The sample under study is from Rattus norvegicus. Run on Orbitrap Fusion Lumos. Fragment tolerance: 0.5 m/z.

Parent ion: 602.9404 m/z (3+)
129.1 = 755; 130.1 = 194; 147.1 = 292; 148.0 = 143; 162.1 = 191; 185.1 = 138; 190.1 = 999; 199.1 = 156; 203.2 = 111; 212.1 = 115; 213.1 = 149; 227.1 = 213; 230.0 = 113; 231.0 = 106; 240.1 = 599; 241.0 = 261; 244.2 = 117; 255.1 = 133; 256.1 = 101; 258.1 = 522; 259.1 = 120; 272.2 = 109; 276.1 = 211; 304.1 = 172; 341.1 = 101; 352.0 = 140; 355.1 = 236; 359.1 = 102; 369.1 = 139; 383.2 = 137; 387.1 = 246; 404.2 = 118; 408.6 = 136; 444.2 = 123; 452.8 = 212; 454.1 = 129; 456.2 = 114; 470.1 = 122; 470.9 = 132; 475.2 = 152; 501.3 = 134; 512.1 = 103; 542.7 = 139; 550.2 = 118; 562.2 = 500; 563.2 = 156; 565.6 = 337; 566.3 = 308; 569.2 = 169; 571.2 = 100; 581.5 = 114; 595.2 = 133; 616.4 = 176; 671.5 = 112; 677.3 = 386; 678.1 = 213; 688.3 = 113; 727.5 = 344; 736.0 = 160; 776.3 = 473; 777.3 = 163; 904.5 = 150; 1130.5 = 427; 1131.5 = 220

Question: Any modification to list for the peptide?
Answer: Yes, the peptide bears acetylation on the N-terminus and oxidation on M1.

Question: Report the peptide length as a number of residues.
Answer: Residue count: 15.

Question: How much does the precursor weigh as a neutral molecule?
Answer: Evaluating 3 × (m/z − 1.00728) gives 1805.799 Da.

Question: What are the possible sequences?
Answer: (ac)-M(ox)EQETPEKVDSAQEK [very high, 99%]

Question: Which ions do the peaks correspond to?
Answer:
147.1,y1+ +K
276.1,y2+ +E
404.2,y3+ +Q
475.2,y4+ +A
562.2,y5+ +S
776.3,y7+ +VD
904.5,y8+ +K
452.8,y8++
1130.5,y10+ +PE
616.4,y11++ +T
190.1,b1+ +(ac)-M(ox)
129.1,y1-H2O+
258.1,y2-H2O+
387.1,y3-NH3+
162.1,a1+
565.6,b9++ or y10++
677.3,y6+ or b5+
563.2,y5+ isotope
777.3,y7+ isotope
1131.5,y10+ isotope

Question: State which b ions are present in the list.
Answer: b1.

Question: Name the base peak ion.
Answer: m/z 190.1 represents b1+, namely the first residue (M), charge 1+.